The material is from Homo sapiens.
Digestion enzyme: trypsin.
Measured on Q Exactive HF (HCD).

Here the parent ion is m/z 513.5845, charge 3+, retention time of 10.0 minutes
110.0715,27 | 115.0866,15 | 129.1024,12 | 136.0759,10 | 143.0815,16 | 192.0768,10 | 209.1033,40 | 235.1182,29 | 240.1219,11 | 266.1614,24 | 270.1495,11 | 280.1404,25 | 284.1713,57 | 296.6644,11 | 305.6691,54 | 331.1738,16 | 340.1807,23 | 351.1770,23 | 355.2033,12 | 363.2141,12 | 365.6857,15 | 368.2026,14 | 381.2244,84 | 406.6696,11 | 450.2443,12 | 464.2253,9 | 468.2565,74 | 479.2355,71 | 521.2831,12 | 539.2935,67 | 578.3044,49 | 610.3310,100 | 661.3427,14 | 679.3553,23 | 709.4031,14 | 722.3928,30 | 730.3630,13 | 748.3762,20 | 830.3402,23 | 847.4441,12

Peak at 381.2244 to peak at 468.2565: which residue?
Gap of 87.0321 observed, consistent with residue mass 87.0320 for serine (S).

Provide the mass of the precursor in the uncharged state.
Take the m/z, subtract 1.00728, multiply what remains by 3, and you get 1537.732 Da.

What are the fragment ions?
284.1713 is y2+, 381.2244 is y3+, 468.2565 is y4+, 539.2935 is y5+, 270.1495 is y5++, 610.3310 is y6+, 305.6691 is y6++, 709.4031 is y7+, 355.2033 is y7++, 209.1033 is b2+, 280.1404 is b3+, 351.1770 is b4+, 479.2355 is b5+, 240.1219 is b5++, 578.3044 is b6+, 679.3553 is b7+, 340.1807 is b7++, 830.3402 is b8+, 129.1024 is y1-H2O+, 266.1614 is y2-H2O+, 363.2141 is y3-H2O+, 450.2443 is y4-H2O+, 521.2831 is y5-H2O+, 296.6644 is y6-H2O++, 661.3427 is b7-H2O+, 331.1738 is b7-H2O++, 406.6696 is b8-H2O++, 115.0866 is internal AA-CO, 143.0815 is internal AA, 235.1182 is internal PH, 110.0715 is Imm-H

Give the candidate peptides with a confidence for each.
AHAAQVTC[Trioxidation]VAASPHK
Certainty: fairly high, 90%
Other contenders: n/a

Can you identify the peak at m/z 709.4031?
The peak at m/z 709.4031 is assigned to y7+, which represents the last 7 residues (VAASPHK), charge 1+.

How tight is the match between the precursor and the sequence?
Calculated m/z 513.5842 implies an error of +0.6 ppm.